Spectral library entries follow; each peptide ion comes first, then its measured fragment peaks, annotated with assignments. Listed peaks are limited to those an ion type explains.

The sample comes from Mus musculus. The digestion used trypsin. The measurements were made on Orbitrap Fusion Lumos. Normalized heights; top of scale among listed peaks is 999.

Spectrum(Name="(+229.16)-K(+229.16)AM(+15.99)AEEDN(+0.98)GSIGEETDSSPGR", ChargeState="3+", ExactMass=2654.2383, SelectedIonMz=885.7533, ions=[(175.118,233,"y1"),(230.170,553,"intact tag"),(294.217,136,"b1^2+"),(312.166,311,"y3-17"),(329.193,260,"y3"),(503.256,999,"y5"),(503.291,132,"b5^2+"),(618.282,131,"y6"),(625.328,314,"b7^2+"),(682.842,297,"b8^2+"),(719.330,213,"y7"),(848.372,245,"y8"),(864.419,347,"p-64^3+"),(1034.435,726,"y10"),(1147.519,204,"y11"),(1234.556,125,"y12"),(1291.573,864,"y13"),(1406.599,319,"y14")])
Estimated probability: 0.99

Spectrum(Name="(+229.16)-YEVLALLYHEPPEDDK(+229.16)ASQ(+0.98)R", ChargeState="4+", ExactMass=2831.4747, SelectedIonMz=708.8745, ions=[(110.071,283,"imm H"),(136.075,132,"imm Y"),(175.118,106,"y1"),(230.170,351,"intact tag"),(267.108,124,"internal HE"),(301.129,81,"internal YH"),(410.247,126,"y5^2+"),(430.171,99,"internal YHE"),(467.761,142,"y6^2+"),(522.275,81,"b2"),(621.344,172,"b3"),(638.322,155,"y9^2+"),(686.848,999,"y10^2+"),(730.902,137,"b10^2+"),(734.427,165,"b4"),(742.364,92,"y11-18^2+"),(751.369,146,"y11^2+"),(805.464,430,"b5"),(819.898,102,"y12^2+"),(918.548,337,"b6"),(1031.632,219,"b7"),(1194.694,97,"b8"),(1372.686,129,"y10")])
Estimated probability: 0.95

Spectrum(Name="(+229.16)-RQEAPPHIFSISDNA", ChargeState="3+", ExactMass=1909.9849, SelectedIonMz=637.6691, ions=[(204.098,69,"y2"),(230.170,192,"intact tag"),(349.196,230,"b4-17^2+"),(357.708,149,"b4^2+"),(406.234,245,"b5^2+"),(454.760,229,"b6^2+"),(523.290,999,"b7^2+"),(579.832,276,"b8^2+"),(643.371,66,"b3"),(653.366,143,"b9^2+"),(653.867,144,"b9^2+ isotope"),(687.876,200,"b10-18^2+"),(688.378,270,"b10-18^2+ isotope"),(696.882,85,"b10^2+"),(697.383,195,"b4-17"),(714.407,66,"b4"),(854.454,66,"b13^2+")])
Estimated probability: 0.99

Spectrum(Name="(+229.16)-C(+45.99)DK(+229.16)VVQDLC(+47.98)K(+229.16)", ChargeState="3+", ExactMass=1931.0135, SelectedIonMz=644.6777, ions=[(230.170,283,"intact tag"),(376.275,999,"y1"),(426.229,62,"b3^2+"),(475.763,209,"b4^2+"),(494.193,61,"b2"),(525.297,193,"b5^2+"),(527.269,86,"y2"),(589.326,154,"b6^2+"),(646.840,880,"b7^2+"),(703.382,374,"b8^2+")])
Estimated probability: 0.90

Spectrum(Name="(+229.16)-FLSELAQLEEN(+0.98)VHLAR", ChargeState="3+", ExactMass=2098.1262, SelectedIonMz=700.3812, ions=[(101.071,102,"imm Q"),(102.055,195,"imm E"),(120.080,86,"imm F"),(175.119,102,"y1"),(200.102,85,"internal AQ"),(230.170,390,"intact tag"),(241.081,231,"internal EE-18"),(259.092,189,"internal EE"),(490.322,116,"b2"),(496.298,133,"y4"),(577.354,117,"b3"),(595.367,249,"y5"),(678.401,92,"a4"),(706.396,999,"b4"),(710.394,198,"y6"),(819.480,596,"b5"),(839.435,307,"y7"),(890.517,469,"b6"),(968.478,526,"y8"),(1018.575,239,"b7"),(1081.562,392,"y9"),(1192.594,97,"y10-17"),(1209.620,121,"y10")])
Estimated probability: 0.99